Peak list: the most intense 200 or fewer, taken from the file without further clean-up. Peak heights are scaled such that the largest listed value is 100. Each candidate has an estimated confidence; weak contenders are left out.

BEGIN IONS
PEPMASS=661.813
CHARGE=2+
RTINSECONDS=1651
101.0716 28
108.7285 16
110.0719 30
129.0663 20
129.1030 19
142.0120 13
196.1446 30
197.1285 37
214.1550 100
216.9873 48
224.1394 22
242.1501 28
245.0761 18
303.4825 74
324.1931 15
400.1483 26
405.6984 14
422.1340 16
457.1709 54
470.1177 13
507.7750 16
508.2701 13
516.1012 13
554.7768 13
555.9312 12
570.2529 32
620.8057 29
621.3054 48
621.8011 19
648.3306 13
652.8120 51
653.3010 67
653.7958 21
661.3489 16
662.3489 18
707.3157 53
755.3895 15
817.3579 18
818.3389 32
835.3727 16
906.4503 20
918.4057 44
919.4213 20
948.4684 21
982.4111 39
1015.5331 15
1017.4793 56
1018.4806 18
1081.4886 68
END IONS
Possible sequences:
1. QIVM[+15.9949]QHLGHED - 99%
Theoretical neutral mass: 1321.6085 Da | Cleavages seen: 7 of 10 | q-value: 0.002 | From protein: V-type proton ATPase subunit H (VhaSFD, Q9V3J1) | Residues: 414-424 | Cleavage: one end was not made by the enzyme | Residues whose order the peaks leave open: Q1-I2, H9-D11
Marked peaks: {"101.0716": "a1", "110.0719": "immonium H", "214.1550": "a2", "224.1394": "b2-18", "242.1501": "b2", "245.0761": "y2-18", "324.1931": "b3-17", "400.1483": "y3", "457.1709": "y4", "570.2529": "y5", "652.8120": "prec-18^2+", "653.3010": "prec-17^2+", "707.3157": "y6", "817.3579": "y7-18", "835.3727": "y7", "906.4503": "b8-17", "918.4057": "y8-64", "982.4111": "y8", "1017.4793": "y9-64", "1018.4806": "y9-64 13C", "1081.4886": "y9"}

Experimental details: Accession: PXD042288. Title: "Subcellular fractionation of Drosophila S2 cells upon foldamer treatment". Biological source: Drosophila melanogaster. The sample: material: cultured cells; medium: Schneider's Drosophila medium; time: 48 h. Proteins were digested with trypsin. Acquisition details: instrument Q Exactive HF, fragmentation HCD.